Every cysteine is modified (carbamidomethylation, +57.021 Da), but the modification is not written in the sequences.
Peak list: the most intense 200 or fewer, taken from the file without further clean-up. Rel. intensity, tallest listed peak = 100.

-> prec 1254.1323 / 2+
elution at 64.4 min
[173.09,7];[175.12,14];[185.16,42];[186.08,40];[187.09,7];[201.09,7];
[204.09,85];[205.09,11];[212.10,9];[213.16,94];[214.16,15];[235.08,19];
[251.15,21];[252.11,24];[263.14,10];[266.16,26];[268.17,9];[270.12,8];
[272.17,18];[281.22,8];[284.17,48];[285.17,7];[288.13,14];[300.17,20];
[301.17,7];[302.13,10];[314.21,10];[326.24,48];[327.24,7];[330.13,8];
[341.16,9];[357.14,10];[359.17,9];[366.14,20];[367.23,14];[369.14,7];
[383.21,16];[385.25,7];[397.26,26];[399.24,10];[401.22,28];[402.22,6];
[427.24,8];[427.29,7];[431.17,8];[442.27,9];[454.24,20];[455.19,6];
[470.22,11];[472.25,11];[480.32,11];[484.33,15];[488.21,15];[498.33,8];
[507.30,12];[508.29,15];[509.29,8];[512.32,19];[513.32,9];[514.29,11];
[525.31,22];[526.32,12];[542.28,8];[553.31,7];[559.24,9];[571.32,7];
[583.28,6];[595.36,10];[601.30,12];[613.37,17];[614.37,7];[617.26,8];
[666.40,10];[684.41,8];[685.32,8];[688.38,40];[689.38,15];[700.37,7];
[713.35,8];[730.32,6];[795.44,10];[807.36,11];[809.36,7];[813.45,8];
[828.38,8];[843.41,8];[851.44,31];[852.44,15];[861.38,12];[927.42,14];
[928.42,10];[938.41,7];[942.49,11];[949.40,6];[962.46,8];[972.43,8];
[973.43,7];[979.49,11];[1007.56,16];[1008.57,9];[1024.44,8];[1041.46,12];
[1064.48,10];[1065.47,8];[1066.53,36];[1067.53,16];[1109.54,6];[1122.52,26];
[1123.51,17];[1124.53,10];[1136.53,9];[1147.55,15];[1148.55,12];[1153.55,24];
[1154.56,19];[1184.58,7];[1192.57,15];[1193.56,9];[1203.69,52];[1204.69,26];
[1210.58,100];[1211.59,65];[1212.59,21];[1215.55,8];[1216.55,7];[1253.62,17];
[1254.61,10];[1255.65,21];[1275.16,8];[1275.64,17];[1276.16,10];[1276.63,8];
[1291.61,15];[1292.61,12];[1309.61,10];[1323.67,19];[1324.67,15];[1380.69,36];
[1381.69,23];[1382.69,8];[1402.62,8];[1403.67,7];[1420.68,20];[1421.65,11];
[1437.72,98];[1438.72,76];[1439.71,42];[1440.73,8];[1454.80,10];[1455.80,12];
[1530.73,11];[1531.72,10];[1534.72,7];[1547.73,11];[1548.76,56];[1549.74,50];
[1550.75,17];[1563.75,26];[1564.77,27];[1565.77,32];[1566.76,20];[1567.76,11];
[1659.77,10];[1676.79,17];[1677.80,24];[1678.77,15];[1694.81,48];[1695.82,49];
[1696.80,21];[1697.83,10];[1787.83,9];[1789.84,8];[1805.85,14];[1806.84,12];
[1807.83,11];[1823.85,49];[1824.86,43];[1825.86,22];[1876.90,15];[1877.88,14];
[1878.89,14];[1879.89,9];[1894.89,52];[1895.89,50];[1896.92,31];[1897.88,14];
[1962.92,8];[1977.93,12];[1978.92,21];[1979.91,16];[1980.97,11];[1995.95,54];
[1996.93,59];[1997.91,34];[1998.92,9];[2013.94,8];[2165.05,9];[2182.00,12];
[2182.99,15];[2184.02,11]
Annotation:
| m/z | ion |
|---|---|
| 284.17 | y2 +HK |
| 397.26 | y3 +L |
| 525.31 | y4 +Q |
| 688.38 | y5 +Y |
| 851.44 | y6 +Y |
| 1066.53 | y8 +SQ |
| 1153.55 | y9 +S |
| 1210.58 | y10 +G |
| 1323.67 | y11 +I |
| 1380.69 | y12 +G |
| 1437.72 | y13 +G |
| 1565.77 | y14 +Q |
| 1694.81 | y15 +E |
| 1823.85 | y16 +E |
| 1894.89 | y17 +A |
| 1995.95 | y18 +T |
| 2182.00 | y19 +W |
| 213.16 | b2 +LV |
| 326.24 | b3 +L |
| 512.32 | b4 +W |
| 613.37 | b5 +T |
| 684.41 | b6 +A |
| 813.45 | b7 +E |
| 942.49 | b8 +E |
| 266.16 | y2-18 |
| 507.30 | y4-18 |
| 508.29 | y4-17 |
| 1136.53 | y9-17 |
| 1192.57 | y10-18 |
| 1193.56 | y10-17 |
| 1420.68 | y13-17 |
| 1548.76 | y14-17 |
| 1676.79 | y15-18 |
| 1677.80 | y15-17 |
| 1805.85 | y16-18 |
| 1876.90 | y17-18 |
| 1977.93 | y18-18 |
| 1978.92 | y18-17 |
| 595.36 | b5-18 |
| 666.40 | b6-18 |
| 795.44 | b7-18 |
| 185.16 | a2 |
| 484.33 | a4 |
| 173.09 | internal-TA |
| 201.09 | internal-AE |
| 251.15 | internal-LH |
| 270.12 | internal-WT-18 |
| 272.17 | internal-LW-28 |
| 288.13 | internal-WT |
| 300.17 | internal-LW |
| 302.13 | internal-TAE |
| 330.13 | internal-AEE |
| 359.17 | internal-WTA |
| 383.21 | internal-LWT-18 |
| 399.24 | internal-VLW |
| 401.22 | internal-LWT |
| 431.17 | internal-TAEE |
| 472.25 | internal-LWTA |
| 488.21 | internal-WTAE |
| 214.16 | b2 13C |
| 285.17 | y2 13C |
| 301.17 | internal-LW 13C |
| 327.24 | b3 13C |
| 402.22 | internal-LWT 13C |
| 509.29 | y4-17 13C |
| 513.32 | b4 13C |
| 526.32 | y4 13C |
| 614.37 | b5 13C |
| 689.38 | y5 13C |
| 852.44 | y6 13C |
| 1067.53 | y8 13C |
| 1154.56 | y9 13C |
| 1211.59 | y10 13C |
| 1212.59 | y10 13C2 |
| 1324.67 | y11 13C |
| 1381.69 | y12 13C |
| 1382.69 | y12 13C2 |
| 1438.72 | y13 13C |
| 1695.82 | y15 13C |
| 1824.86 | y16 13C |
| 1825.86 | y16 13C2 |
| 1895.89 | y17 13C |
| 1979.91 | y18-17 13C |
| 2182.99 | y19 13C |
Putative peptide: LVLWTAEEQGGIGSSQYYQLHK (99%)
Modified residues: none
Molecular formula: C114H171N29O35
Precursor mass error: +0.3 ppm
Measured neutral mass: 2506.250 Da
Order taken from the database: L1-V2, S15-Q16, H21-K22

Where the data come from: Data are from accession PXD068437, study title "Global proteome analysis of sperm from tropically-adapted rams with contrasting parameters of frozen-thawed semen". Taxon: Ovis aries. Recorded for this sample: strain: hair sheep. The sample was digested using trypsin. The spectra were recorded on Q Exactive Plus.